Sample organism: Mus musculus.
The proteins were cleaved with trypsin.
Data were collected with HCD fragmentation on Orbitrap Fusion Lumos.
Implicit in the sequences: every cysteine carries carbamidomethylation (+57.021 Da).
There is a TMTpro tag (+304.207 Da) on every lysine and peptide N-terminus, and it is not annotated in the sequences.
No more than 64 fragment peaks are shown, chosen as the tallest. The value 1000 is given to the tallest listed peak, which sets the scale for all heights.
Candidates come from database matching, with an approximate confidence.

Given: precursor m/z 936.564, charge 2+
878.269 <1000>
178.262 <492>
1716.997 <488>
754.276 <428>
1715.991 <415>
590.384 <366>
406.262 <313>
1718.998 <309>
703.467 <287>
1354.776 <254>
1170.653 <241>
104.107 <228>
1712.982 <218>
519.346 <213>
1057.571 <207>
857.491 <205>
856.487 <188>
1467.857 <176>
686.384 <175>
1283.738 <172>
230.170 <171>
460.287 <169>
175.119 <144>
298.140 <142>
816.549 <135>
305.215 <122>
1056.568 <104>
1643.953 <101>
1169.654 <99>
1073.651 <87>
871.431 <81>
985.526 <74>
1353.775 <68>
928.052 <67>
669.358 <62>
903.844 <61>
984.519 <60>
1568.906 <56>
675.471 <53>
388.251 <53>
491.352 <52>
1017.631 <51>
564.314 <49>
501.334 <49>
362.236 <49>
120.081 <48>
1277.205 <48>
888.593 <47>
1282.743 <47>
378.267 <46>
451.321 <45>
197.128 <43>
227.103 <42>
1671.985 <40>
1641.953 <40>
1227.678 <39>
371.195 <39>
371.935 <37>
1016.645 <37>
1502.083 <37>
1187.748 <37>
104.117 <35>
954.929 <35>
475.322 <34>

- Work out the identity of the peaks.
  y1 (175.12) | internal-PEA (298.14) | tag ion (305.22) | internal-IAEG (371.20) | a1 (378.27) | b1 (406.26) | y4 (460.29) | a2 (491.35) | b2-H2O (501.33) | b2 (519.35) | b3 (590.38) | y6-NH3 (669.36) | a4 (675.47) | y6 (686.38) | b4 (703.47) | b5 (816.55) | y8 (856.49) | y8 isotope (857.49) | precursor-NH3++ (928.05) | y9 (985.53) | y10 (1056.57) | b8 (1073.65) | y11 (1169.65) | y12 (1282.74) | y13 (1353.78)

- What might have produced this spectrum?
  1. TIAIIAEGIPEALTR, 99%

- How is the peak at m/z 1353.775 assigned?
  m/z 1353.775 is labelled y13, which refers to the last 13 residues (AIIAEGIPEALTR), charge 1+.

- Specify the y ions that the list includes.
  y1, y4, y6, y8, y9, y10, y11, y12 and y13.

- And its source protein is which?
  ATP-citrate synthase (Acly, Q91V92), residues 583 to 597.